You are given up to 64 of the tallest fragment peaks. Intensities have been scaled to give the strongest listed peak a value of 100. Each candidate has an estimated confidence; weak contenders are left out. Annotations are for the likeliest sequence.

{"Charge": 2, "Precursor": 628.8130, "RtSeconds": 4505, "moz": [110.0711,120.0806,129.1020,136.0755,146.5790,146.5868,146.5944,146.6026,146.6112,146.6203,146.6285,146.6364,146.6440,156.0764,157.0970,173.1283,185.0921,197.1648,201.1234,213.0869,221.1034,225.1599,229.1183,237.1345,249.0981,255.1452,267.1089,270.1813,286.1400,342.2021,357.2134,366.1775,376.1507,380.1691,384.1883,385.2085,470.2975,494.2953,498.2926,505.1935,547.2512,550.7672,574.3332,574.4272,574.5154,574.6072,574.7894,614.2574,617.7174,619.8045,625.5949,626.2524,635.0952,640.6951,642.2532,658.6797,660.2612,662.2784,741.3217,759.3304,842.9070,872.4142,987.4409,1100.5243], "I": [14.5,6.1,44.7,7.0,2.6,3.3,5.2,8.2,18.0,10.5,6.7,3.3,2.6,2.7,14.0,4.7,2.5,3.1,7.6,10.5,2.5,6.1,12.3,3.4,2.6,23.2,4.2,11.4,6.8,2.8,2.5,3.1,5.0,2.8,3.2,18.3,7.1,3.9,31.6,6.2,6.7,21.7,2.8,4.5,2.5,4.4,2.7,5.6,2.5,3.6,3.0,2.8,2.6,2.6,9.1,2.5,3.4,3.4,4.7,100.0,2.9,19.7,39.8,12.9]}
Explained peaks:
* 255.1452 = y2 +HV
* 384.1883 = y3 +E
* 547.2512 = y4 +Y
* 662.2784 = y5 +D
* 759.3304 = y6 +P
* 380.1691 = y6++
* 872.4142 = y7 +L
* 987.4409 = y8 +D
* 1100.5243 = y9 +I
* 550.7672 = y9++
* 157.0970 = b2 +GV
* 270.1813 = b3 +I
* 385.2085 = b4 +D
* 498.2926 = b5 +L
* 237.1345 = y2-H2O
* 366.1775 = y3-H2O
* 741.3217 = y6-H2O
* 129.1020 = a2
* 357.2134 = a4
* 470.2975 = a5
* 619.8045 = p-H2O++
* 185.0921 = PD-CO internal
* 201.1234 = ID-CO internal
* 213.0869 = PD internal
* 229.1183 = ID internal
* 249.0981 = EH-H2O internal
* 267.1089 = EH internal
* 342.2021 = IDL internal
* 376.1507 = PDY internal
* 505.1935 = PDYE internal
* 642.2532 = PDYEH internal
* 110.0711 = immonium H
* 136.0755 = immonium Y
Possible peptides:
#1 GVIDLPDYEHV 0.99
PTMs: none
Mass error: +2.4 ppm
Cleavages seen: 8 of 10
Protein: TIMELESS-interacting protein (TIPIN, Q9BVW5)
Protein positions: 8-18

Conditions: Sample origin: Homo sapiens. Data were acquired on peptides that had not been treated with a protease. Setup: Orbitrap Fusion, HCD.